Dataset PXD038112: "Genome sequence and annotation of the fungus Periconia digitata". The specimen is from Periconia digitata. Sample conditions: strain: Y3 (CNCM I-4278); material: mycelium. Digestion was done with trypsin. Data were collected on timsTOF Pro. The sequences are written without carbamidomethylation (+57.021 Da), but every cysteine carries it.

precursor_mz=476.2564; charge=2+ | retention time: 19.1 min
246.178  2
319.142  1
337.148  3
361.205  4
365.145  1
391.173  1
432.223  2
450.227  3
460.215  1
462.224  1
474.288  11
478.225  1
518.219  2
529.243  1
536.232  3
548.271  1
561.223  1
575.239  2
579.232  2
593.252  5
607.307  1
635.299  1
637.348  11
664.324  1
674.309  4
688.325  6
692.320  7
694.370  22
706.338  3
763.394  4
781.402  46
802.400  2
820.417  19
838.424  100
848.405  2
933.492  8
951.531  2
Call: LGSGYIDVK
Estimated confidence: 99%
Mods: none
Formula: C43H70N10O14
Theoretical neutral mass: 950.5073 Da
Matched intensity: 81%
Bond coverage: 7 of 8
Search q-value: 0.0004
From protein: Amino acid permease/ SLC12A domain-containing protein (PDIGIT_LOCUS15159, A0A9W4XSH6)
Position in protein: 321-329
Neutral mass: 950.498 Da
Specificity: one end was not made by the enzyme
Residues the ladder does not order: V8-K9
What each peak is:
ion	m/z
y(2)	246.18
y(3)	361.21
y(4)	474.29
y(5)	637.35
y(6)	694.37
y(7)	781.40
y(8)	838.42
b(5)	478.23
b(7)	706.34
y(7)-H2O	763.39
y(8)-H2O	820.42
b(5)-H2O	460.22
b(7)-H2O	688.33
a(5)	450.23
internal-GSGY	365.15